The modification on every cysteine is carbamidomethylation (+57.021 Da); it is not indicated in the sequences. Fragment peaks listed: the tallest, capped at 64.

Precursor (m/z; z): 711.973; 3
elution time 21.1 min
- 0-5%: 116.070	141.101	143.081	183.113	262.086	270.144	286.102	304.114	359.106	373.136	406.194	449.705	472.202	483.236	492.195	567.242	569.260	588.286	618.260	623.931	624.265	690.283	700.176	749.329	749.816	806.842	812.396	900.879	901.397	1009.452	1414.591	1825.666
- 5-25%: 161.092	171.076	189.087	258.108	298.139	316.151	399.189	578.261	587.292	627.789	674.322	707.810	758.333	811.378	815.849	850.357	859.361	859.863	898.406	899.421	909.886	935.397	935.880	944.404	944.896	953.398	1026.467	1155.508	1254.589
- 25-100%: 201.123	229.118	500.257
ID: DLSTSDTCVEQSHSSPGGGGR
Confidence in the match: 0.99
Calculated mass: 2132.9029 Da
Bond coverage: 14 of 20
Precursor neutral mass: 2132.897 Da
Order taken from the database: D1-L2, P16-R21
Peak assignments:
int. ST-CO	161.092
int. ST-H2O	171.076
int. ST	189.087
a2	201.123
b2	229.118
int. EQ	258.108
int. TC	262.086
int. TSD-H2O	286.102
b3-H2O	298.139
int. TSD	304.114
b3	316.151
b4-H2O	399.189
y9²⁺	406.194
y10²⁺	449.705
y6-NH3	483.236
y6	500.257
y12-H2O²⁺	569.260
y12²⁺	578.261
y7	587.292
y13²⁺	627.789
y8	674.322
y14²⁺	707.810
y15-H2O²⁺	749.329
y15-NH3²⁺	749.816
y15²⁺	758.333
y16-H2O²⁺	806.842
y9	811.378
y16²⁺	815.849
y17-H2O²⁺	850.357
y17²⁺	859.361
y17²⁺+i	859.863
y10	898.406
y18-H2O²⁺	900.879
y18²⁺	909.886
y19-H2O²⁺	944.404
y19-NH3²⁺	944.896
y19²⁺	953.398
y11-NH3	1009.452
y11	1026.467
y12	1155.508
y13	1254.589
y14	1414.591

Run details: Sample conditions: run type: standard. Fragmented using HCD. Material: synthetic peptides.